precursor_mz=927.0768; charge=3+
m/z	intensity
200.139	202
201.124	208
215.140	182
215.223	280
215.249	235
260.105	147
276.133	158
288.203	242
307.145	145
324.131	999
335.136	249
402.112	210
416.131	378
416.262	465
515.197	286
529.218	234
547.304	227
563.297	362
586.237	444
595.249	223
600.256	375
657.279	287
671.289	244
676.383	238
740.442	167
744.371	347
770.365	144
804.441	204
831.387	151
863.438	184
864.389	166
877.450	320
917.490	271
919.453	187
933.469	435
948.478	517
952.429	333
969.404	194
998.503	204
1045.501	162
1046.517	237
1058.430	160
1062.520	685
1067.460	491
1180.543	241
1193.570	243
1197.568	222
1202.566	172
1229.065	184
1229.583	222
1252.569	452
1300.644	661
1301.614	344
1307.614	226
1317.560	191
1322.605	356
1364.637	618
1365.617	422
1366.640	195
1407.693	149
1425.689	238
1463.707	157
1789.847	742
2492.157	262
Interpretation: YGNM[Oxidation]LNGYQMQVGNMEEQLM[Oxidation]QLR
ID confidence: moderate
Other contenders: YGNMLNGYQM[Oxidation]QVGNMEEQLM[Oxidation]QLR [very weak]
Protein: Keratin 91 (krt91, Q6DHB6); Protein positions: 354-376; Neutral mass: 2778.209 Da
Fragment matches (best match):
288.203	y2
307.145	a3
335.136	b3
416.262	y3
563.297	y4
595.249	b5
676.383	y5
740.442	y6-CH4SO
804.441	y6
933.469	y7
1045.501	y8-NH3
1062.520	y8
1193.570	y9
1307.614	y10
1364.637	y11
1463.707	y12

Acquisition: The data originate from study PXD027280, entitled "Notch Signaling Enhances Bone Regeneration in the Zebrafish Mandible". organism=Danio rerio. The study asks how Notch signaling affects bone regeneration after mandibular injury in zebrafish, using pharmacological Notch inhibition and conditional transgenic Notch stimulation. Proteomics of the regenerating mandible tissue was used to examine how Notch shapes the metabolic landscape of the callus. Sample details: material: regenerating mandible tissue. Digestion protease: trypsin. Instrument: Q Exactive HF. Where isotope peaks gave a fragment's charge, it was converted to its singly charged m/z.